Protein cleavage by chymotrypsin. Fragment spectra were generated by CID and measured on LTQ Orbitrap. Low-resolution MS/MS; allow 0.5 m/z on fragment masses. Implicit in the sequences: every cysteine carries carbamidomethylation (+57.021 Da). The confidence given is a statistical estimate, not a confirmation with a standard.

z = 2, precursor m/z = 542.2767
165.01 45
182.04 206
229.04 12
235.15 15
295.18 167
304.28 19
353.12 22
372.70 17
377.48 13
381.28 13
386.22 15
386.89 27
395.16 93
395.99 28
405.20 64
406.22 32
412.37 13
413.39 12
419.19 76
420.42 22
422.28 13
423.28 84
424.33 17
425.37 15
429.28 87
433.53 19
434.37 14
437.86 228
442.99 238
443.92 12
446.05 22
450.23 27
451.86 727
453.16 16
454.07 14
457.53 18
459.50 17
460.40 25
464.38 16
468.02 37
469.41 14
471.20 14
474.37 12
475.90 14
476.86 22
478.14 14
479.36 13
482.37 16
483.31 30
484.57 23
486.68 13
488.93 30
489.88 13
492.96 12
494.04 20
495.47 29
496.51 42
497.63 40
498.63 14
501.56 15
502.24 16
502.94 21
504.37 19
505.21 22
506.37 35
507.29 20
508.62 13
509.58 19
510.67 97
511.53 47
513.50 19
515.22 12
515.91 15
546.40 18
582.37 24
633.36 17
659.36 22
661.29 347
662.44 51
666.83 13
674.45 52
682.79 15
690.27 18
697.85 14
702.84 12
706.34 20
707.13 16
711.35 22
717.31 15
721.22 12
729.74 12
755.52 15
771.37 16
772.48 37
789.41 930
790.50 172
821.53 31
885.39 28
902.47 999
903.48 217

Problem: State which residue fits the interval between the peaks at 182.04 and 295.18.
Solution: Spacing 113.14 -> leucine or isoleucine (L/I), residue mass 113.08.

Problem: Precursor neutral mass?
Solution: Using (m/z − 1.00728) × 2, the mass is 1082.539 Da.

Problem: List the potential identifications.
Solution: DFREIQIY (confident, 99%)

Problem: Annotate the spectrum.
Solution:
ion	m/z
y1	182.04
y2	295.18
y3	423.28
y6	821.53
b3	419.19
b5	661.29
b6	789.41
b6++	395.16
b7	902.47
b7++	451.86
y3-H2O	405.20
b7-NH3	885.39
y3 13C	424.33
b5 13C	662.44
b6 13C	790.50
b7 13C	903.48